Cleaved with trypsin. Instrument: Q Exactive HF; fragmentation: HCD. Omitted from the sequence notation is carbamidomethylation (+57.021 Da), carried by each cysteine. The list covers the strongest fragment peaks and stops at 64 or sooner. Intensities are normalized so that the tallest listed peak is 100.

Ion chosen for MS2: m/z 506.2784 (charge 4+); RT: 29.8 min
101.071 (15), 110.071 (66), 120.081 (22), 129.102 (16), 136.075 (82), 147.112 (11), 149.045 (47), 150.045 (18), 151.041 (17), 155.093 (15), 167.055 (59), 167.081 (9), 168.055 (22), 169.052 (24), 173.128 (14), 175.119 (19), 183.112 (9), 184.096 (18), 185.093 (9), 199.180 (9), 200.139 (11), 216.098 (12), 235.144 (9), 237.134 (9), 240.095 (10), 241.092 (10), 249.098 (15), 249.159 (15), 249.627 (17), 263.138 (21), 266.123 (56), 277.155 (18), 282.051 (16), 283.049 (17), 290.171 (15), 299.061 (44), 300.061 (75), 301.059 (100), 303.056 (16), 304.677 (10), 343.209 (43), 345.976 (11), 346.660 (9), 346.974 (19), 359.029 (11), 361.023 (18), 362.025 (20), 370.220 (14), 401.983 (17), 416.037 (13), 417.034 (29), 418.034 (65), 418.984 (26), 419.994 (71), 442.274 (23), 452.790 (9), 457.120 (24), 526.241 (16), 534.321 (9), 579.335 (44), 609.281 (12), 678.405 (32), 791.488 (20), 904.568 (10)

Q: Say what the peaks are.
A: 136.08 is immonium Y, 110.07 is immonium H, 266.12 is b(2), 579.34 is y(5), 343.21 is y(3), 678.41 is y(6), 442.27 is y(4), 791.49 is y(7), 175.12 is y(1), 526.24 is b(4), 290.17 is y(5)++, 249.10 is b(2)-NH3, 101.07 is immonium Q, 609.28 is b(5)-H2O, 904.57 is y(8), 452.79 is y(8)++, 534.32 is y(9)++

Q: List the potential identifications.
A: HQPYTTQVYLIVHVPAR [near certain]

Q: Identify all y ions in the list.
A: y1, y3, y4, y5, y6, y7, y8 and y9.

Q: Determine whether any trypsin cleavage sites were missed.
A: No site was missed.

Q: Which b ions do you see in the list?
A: b2 and b4.